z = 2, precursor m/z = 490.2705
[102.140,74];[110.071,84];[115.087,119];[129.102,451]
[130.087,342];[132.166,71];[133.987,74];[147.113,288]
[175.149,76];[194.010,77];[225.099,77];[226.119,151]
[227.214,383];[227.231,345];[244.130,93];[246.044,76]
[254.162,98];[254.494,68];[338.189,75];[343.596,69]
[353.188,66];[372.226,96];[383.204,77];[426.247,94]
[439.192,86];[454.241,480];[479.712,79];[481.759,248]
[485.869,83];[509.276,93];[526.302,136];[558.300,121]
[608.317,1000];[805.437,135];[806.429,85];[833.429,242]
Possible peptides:
* RPEAPGPQK [99%]
Modifications: none; Chemical formula: C42H70N14O13; Monoisotopic mass: 978.5247 Da; Mass error: +1.8 ppm; Cleavages seen: 6 of 8; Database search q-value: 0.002
Annotated peaks:
129.102	y(1)-18
130.087	y(1)-17
147.113	y(1)
226.119	int(PQ)
254.162	b(2)
353.188	b(7)^2
372.226	y(3)
383.204	b(3)
426.247	a(4)
454.241	b(4)
481.759	precursor-17^2
509.276	y(5)-17
526.302	y(5)
608.317	b(6)
805.437	a(8)
833.429	b(8)

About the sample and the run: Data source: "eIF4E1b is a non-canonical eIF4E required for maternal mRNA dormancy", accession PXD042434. Organism(s): Danio rerio. Enzyme: trypsin. How were the ions fragmented? By HCD.